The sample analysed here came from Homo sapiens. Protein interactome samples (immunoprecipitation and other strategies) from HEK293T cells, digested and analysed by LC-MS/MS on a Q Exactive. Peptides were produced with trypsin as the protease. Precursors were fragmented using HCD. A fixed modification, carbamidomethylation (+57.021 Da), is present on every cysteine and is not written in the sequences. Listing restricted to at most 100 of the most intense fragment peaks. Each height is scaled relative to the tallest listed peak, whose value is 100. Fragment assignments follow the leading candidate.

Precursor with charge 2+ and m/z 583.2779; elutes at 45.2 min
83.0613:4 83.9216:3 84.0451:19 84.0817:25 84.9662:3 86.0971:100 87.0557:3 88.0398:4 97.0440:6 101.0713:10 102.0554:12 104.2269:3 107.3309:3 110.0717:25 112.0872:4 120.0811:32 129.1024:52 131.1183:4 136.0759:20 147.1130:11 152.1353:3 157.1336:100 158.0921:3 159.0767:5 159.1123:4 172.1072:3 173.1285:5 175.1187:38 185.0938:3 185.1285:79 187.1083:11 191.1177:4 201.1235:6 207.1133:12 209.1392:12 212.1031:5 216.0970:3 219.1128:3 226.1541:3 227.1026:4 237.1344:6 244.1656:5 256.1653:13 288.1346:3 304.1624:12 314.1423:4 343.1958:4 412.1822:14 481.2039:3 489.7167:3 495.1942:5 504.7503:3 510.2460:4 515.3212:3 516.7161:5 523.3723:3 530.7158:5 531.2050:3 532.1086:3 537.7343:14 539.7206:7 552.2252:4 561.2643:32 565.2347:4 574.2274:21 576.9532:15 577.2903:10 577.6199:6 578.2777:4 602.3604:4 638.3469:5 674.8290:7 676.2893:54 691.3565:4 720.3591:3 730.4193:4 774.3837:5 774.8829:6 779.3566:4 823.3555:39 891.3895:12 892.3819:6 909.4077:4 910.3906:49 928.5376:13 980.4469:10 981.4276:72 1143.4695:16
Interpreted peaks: 175.12 -> y1; 304.16 -> y2; 561.26 -> y4; 676.29 -> y5; 823.36 -> y6; 412.18 -> y6++; 910.39 -> y7; 981.43 -> y8; 185.13 -> b2; 256.17 -> b3; 343.20 -> b4; 158.09 -> y1-NH3; 892.38 -> y7-H2O; 157.13 -> a2; 159.08 -> AS internal; 84.05 -> immonium E-H2O; 86.10 -> immonium L/I; 101.07 -> immonium Q; 102.06 -> immonium E; 112.09 -> immonium R-NH3; 120.08 -> immonium F
Peptide call: ALASFN(deam)QEER [confident, 98%]
Modified residues: deamidation on N6 | Formula: C49H76N14O19 | Monoisotopic mass: 1164.5411 Da | Share of listed intensity explained: 59% | Backbone bonds with an ion: 7 of 9